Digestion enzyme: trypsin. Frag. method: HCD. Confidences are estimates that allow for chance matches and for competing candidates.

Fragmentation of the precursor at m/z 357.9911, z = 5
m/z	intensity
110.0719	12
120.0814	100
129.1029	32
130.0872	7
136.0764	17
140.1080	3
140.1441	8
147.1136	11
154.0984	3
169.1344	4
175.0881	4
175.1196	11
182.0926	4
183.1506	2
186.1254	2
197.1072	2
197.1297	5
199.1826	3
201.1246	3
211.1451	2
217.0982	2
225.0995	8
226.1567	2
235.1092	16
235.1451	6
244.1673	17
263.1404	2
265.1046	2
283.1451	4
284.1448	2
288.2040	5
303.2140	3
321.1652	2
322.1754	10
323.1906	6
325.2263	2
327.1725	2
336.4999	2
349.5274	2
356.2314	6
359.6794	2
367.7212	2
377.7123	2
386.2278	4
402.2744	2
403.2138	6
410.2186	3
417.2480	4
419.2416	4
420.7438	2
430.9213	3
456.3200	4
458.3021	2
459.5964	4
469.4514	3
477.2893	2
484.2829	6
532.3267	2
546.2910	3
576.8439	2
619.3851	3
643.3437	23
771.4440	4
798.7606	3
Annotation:
y1 +R 175.1196
y2 +L 288.2040
y3 +E 417.2480
y4 +E 546.2910
y5 +P 643.3437
y5++ 322.1754
y6 +K 771.4440
y6++ 386.2278
y8++ +PV 484.2829
y8+++ 323.1906
y10++ +GK 576.8439
y12+++ +SH 459.5964
y6-NH3++ 377.7123
a2 235.1092
internal PV-CO 169.1344
internal GK 186.1254
internal PV 197.1297
internal SH 225.0995
internal KP 226.1567
internal KPV 325.2263
internal SHGK 410.2186
Imm-H 110.0719
Imm-F 120.0814
Best candidate: FDFSHGKPVKPEELR
Reliability: 99%
Precursor error: -1.0 ppm
Matched intensity: 56%
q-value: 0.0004
Measured neutral mass: 1784.919 Da
Stretches of unproven order: F1-F3, S4-H5, G6-K7, P8-V9